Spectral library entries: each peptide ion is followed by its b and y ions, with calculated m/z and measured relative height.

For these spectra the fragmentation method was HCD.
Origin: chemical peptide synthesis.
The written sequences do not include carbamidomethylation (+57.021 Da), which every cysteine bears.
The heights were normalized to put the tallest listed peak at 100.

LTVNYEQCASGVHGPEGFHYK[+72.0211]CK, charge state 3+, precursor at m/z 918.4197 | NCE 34
- 147.113 ... 44 (y1+)
- 215.139 ... 100 (b2+)
- 307.143 ... 42 (y2+)
- 314.207 ... 10 (b3+)
- 428.250 ... 26 (b4+)
- 591.314 ... 15 (b5+)
- 758.846 ... 9 (b14++)
- 953.422 ... 13 (y16++)
- 973.939 ... 18 (b18++)
- 1140.514 ... 30 (y8+)
- 1220.526 ... 58 (y20++)
- 1294.589 ... 59 (y10+)

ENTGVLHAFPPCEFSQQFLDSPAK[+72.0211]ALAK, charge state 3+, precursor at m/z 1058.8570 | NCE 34
- 147.113 ... 39 (y1+)
- 218.150 ... 31 (y2+)
- 244.093 ... 22 (b2+)
- 331.234 ... 25 (y3+)
- 402.271 ... 40 (y4+)
- 429.258 ... 22 (y8++)
- 582.296 ... 14 (b11++)
- 751.373 ... 20 (b7+)
- 770.477 ... 52 (y7+)
- 822.410 ... 42 (b8+)
- 857.509 ... 53 (y8+)
- 969.479 ... 100 (b9+)
- 972.536 ... 69 (y9+)
- 1066.532 ... 19 (b10+)
- 1085.620 ... 39 (y10+)
- 1232.688 ... 33 (y11+)

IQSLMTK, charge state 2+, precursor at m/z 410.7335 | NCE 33
- 147.113 ... 52 (y1+)
- 242.150 ... 25 (b2+)
- 248.160 ... 100 (y2+)
- 329.182 ... 31 (b3+)
- 379.201 ... 64 (y3+)
- 492.285 ... 15 (y4+)
- 579.317 ... 100 (y5+)
- 707.376 ... 49 (y6+)

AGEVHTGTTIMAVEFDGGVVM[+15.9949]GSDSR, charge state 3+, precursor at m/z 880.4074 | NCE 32
- 129.066 ... 13 (b2+)
- 175.119 ... 100 (y1+)
- 262.151 ... 30 (y2+)
- 357.177 ... 23 (b4+)
- 377.178 ... 6 (y3+)
- 377.180 ... 6 (b8++)
- 462.216 ... 16 (y9++)
- 484.246 ... 7 (b10++)
- 490.727 ... 16 (y10++)
- 494.236 ... 9 (b5+)
- 521.231 ... 52 (y5+)
- 549.766 ... 5 (b11++)
- 585.285 ... 19 (b12++)
- 595.283 ... 8 (b6+)
- 634.819 ... 13 (b13++)
- 668.267 ... 35 (y6+)
- 753.353 ... 19 (b8+)
- 767.335 ... 77 (y7+)
- 854.400 ... 22 (b9+)
- 866.404 ... 5 (y8+)
- 893.411 ... 2 (y17++)
- 923.425 ... 40 (y9+)
- 967.484 ... 51 (b10+)
- 980.447 ... 36 (y10+)
- 1022.969 ... 13 (y20++)
- 1095.474 ... 47 (y11+)
- 1098.525 ... 21 (b11+)
- 1169.562 ... 50 (b12+)
- 1242.542 ... 23 (y12+)
- 1268.630 ... 16 (b13+)
- 1371.584 ... 11 (y13+)
- 1659.768 ... 4 (b16+)

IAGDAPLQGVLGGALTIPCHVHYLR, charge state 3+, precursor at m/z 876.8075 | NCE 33
- 175.119 ... 100 (y1+)
- 242.150 ... 37 (b3+)
- 288.203 ... 83 (y2+)
- 357.177 ... 30 (b4+)
- 525.267 ... 90 (b6+)
- 638.351 ... 53 (b7+)
- 766.409 ... 32 (b8+)
- 823.431 ... 32 (b9+)
- 1081.536 ... 67 (y8+)
- 1222.647 ... 24 (y23++)

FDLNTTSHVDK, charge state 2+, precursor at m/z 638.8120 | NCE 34
- 147.113 ... 34 (y1+)
- 262.140 ... 43 (y2+)
- 263.103 ... 100 (b2+)
- 361.208 ... 17 (y3+)
- 376.187 ... 10 (b3+)
- 490.230 ... 10 (b4+)
- 498.267 ... 39 (y4+)
- 585.299 ... 29 (y5+)
- 686.347 ... 57 (y6+)
- 787.394 ... 68 (y7+)
- 901.437 ... 74 (y8+)
- 1014.521 ... 44 (y9+)
- 1129.548 ... 27 (y10+)

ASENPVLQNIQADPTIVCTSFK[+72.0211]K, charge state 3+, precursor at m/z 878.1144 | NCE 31
- 147.113 ... 65 (y1+)
- 288.119 ... 18 (b3+)
- 291.168 ... 6 (y4++)
- 347.229 ... 38 (y2+)
- 402.162 ... 24 (b4+)
- 494.297 ... 22 (y3+)
- 499.215 ... 21 (b5+)
- 581.329 ... 23 (y4+)
- 598.283 ... 54 (b6+)
- 682.377 ... 36 (y5+)
- 711.367 ... 58 (b7+)
- 783.895 ... 3 (y13++)
- 839.426 ... 16 (b8+)
- 842.408 ... 5 (y6+)
- 897.459 ... 26 (y15++)
- 941.476 ... 26 (y7+)
- 953.469 ... 9 (b9+)
- 1066.553 ... 65 (b10+)
- 1116.091 ... 17 (y19++)
- 1194.611 ... 11 (b11+)
- 1252.661 ... 7 (y10+)
- 1281.149 ... 100 (y22++)
- 1380.675 ... 15 (b13+)

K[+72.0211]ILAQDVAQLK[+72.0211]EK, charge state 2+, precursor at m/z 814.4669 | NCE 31
- 147.113 ... 32 (y1+)
- 314.207 ... 100 (b2+)
- 427.292 ... 72 (b3+)
- 444.263 ... 1 (y7++)
- 456.263 ... 10 (b8++)
- 476.271 ... 48 (y3+)
- 498.329 ... 10 (b4+)
- 565.806 ... 10 (y9++)
- 589.356 ... 35 (y4+)
- 626.387 ... 2 (b5+)
- 717.414 ... 13 (y5+)
- 741.414 ... 6 (b6+)
- 788.451 ... 44 (y6+)
- 840.483 ... 2 (b7+)
- 887.520 ... 24 (y7+)
- 1002.547 ... 24 (y8+)
- 1039.578 ... 4 (b9+)
- 1130.605 ... 34 (y9+)
- 1201.642 ... 68 (y10+)
- 1314.726 ... 77 (y11+)
- 1427.810 ... 1 (y12+)

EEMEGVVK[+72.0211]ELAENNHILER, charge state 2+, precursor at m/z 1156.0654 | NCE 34
- 175.119 ... 100 (y1+)
- 259.092 ... 41 (b2+)
- 304.162 ... 24 (y2+)
- 417.246 ... 50 (y3+)
- 781.432 ... 24 (y6+)
- 895.474 ... 25 (y7+)
- 1024.517 ... 34 (y8+)
- 1095.554 ... 50 (y9+)
- 1208.638 ... 50 (y10+)
- 1337.681 ... 26 (y11+)
- 1537.797 ... 33 (y12+)
- 1636.865 ... 32 (y13+)